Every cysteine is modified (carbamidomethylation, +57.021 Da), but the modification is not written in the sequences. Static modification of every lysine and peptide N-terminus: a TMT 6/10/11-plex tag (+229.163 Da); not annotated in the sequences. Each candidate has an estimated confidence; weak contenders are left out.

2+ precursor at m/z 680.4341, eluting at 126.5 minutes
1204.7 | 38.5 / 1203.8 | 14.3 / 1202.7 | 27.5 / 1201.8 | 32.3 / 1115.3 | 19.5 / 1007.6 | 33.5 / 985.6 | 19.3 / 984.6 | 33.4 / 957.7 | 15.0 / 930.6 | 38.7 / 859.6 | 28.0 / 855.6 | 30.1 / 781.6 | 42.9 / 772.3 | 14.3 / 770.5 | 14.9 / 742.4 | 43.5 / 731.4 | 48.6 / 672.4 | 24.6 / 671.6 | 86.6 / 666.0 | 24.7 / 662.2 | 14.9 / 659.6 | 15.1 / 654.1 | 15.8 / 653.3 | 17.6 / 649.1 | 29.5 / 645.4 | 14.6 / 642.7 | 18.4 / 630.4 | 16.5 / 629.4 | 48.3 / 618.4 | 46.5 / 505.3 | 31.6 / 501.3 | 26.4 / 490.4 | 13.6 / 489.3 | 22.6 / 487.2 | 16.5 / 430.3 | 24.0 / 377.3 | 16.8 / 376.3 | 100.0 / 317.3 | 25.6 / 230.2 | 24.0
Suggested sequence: SIAQLIEK
Conf.: 0.99
Mods: only the fixed ones; Elemental formula: C56[13C]8H112N12[15N]2O17; Theoretical neutral mass: 1358.8539 Da; Precursor error: -0.2 ppm; Protein's organism: Homo sapiens; Measured neutral mass: 1358.854 Da; Residues whose order the peaks leave open: none
Annotation:
y1	376.3
y2	505.3
y3	618.4
y4	731.4
y5	859.6
y6	930.6
b1	317.3
b2	430.3
b3	501.3
b4	629.4
b5	742.4
b6	855.6
b7	984.6
y2-H2O	487.2
p-H2O(2+)	671.6
y1 13C	377.3
b4 13C	630.4
b7 13C	985.6

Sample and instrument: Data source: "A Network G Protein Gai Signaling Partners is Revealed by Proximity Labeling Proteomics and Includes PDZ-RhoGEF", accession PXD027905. The specimen is from Homo sapiens. The proteins had been digested by trypsin. Setup: Orbitrap Fusion, CID. Low-resolution MS/MS; allow 0.5 m/z on fragment masses.